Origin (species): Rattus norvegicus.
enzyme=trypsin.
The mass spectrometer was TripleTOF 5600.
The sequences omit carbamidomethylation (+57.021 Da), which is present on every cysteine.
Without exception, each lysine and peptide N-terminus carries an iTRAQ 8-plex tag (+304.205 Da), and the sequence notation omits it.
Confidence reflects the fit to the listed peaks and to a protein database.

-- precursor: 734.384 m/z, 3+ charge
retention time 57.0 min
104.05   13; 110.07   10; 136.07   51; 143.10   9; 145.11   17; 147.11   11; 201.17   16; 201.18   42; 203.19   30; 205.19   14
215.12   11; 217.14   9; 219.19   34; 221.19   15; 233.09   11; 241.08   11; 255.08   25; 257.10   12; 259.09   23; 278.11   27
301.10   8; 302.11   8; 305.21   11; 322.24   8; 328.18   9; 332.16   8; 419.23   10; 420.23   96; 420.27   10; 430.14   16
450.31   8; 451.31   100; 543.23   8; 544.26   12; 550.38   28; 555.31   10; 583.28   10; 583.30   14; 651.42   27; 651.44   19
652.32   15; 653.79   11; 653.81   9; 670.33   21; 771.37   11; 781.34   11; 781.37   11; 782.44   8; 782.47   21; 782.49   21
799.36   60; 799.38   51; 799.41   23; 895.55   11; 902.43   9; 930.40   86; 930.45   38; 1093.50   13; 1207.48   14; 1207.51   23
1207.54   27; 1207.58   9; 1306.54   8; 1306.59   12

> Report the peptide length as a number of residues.
13 residues long.

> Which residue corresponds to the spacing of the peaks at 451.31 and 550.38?
Subtraction gives 99.07, which matches the residue mass of valine (V) (99.07).

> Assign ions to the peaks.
{"451.31": "y(1)", "550.38": "y(2)", "651.44": "y(3)", "782.47": "y(4)", "895.55": "y(5)", "420.23": "b(1)", "583.30": "b(2)", "670.33": "b(3)", "799.38": "b(4)", "930.40": "b(5)", "1093.50": "b(6)", "1207.51": "b(7)", "1306.59": "b(8)", "652.32": "b(3)-H2O", "781.37": "b(4)-H2O", "555.31": "a(2)", "771.37": "a(4)", "332.16": "int(MTV)", "104.05": "imm(M)", "136.07": "imm(Y)"}

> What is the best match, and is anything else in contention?
DYSEMYNVIMTVK
P(correct): 0.99
Next best: none close